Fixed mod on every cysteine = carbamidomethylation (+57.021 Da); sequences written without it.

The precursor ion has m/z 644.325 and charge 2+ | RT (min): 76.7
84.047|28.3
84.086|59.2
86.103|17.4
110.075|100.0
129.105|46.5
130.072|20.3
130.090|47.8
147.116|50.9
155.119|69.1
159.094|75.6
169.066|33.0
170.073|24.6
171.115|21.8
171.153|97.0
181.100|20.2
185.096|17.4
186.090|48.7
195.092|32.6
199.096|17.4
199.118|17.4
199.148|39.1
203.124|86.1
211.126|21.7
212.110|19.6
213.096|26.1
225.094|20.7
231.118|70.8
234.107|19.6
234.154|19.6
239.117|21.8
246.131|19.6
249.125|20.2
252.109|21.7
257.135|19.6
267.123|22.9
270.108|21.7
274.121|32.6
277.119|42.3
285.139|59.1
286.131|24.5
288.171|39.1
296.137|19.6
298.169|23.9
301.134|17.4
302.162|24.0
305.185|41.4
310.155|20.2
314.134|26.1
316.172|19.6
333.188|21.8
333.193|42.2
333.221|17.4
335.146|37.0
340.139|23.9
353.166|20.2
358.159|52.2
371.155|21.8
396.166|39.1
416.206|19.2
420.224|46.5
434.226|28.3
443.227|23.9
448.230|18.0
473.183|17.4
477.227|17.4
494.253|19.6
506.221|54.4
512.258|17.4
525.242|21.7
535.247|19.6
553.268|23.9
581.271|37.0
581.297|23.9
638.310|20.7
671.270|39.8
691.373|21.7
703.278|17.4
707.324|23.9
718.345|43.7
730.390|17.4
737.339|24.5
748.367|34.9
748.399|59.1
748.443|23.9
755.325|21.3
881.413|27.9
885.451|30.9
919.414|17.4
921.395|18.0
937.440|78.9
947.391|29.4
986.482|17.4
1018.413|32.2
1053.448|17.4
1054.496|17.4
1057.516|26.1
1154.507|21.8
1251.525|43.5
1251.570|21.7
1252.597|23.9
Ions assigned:
immonium W 159.094
a2 203.124
b2 231.118
y2-17 316.172
y2 333.193
y3 420.224
y8-18^2+ 434.226
y8^2+ 443.227
y6 691.373
y7-18 730.390
b8-18 737.339
y7 748.399
y8 885.451
b10-18 937.440
Putative peptide: VMATHGGTISWK
Posterior probability: 99%
Mods: none; Theoretical neutral mass: 1286.6441 Da; Backbone bonds with an ion: 6 of 11; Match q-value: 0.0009; Stretches of unproven order: V1-M2, A3-T4, G7-I9, W11-K12

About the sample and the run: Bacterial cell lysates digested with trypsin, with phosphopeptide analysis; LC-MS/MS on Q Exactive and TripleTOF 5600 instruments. Conditions of this sample: organism: Helicobacter pylori. Proteins were proteolysed with trypsin.